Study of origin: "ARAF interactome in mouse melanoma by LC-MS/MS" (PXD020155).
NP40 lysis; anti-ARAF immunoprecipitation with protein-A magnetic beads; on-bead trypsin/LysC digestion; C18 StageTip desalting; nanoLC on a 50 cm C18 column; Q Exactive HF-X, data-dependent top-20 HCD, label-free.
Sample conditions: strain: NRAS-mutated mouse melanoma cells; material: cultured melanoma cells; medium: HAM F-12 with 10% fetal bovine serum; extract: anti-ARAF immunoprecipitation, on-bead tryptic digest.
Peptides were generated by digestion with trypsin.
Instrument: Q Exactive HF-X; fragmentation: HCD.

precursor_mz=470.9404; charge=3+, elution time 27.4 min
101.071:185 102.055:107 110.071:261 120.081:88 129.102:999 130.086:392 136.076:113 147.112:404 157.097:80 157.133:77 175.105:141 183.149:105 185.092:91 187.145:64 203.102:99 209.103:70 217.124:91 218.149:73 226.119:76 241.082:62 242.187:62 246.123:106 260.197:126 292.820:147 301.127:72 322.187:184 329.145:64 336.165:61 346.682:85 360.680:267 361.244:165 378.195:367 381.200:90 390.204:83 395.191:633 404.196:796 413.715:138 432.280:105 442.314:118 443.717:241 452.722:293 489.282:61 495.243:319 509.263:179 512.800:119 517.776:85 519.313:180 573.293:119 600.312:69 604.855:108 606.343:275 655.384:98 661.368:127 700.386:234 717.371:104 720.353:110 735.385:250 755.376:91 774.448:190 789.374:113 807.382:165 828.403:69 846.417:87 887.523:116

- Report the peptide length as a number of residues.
  13 residues in total.

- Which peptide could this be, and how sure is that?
  TTLAHIIANNSKK 99%

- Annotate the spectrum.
  Imm-H (110.071), y1-H2O (129.102), y1-NH3 (130.086), y1 (147.112), a2 (175.105), b2-H2O (185.092), b2 (203.102), int. LAH (322.187), y9(2+) (512.800), y5-NH3 (573.293), y11(2+) (604.855), y12(2+) (655.384), y6 (661.368), y7 (774.448), y8 (887.523)
Likely co-fragmented peptide: SRHNPQSPLQESSATLK, charge 4, m/z 470.75; its peaks: y2 (260.197), y3 (361.244), b3 (381.200), y4 (432.280), b4 (495.243), y5 (519.313), y6 (606.343), b6 (720.353), y7 (735.385), b7 (807.382)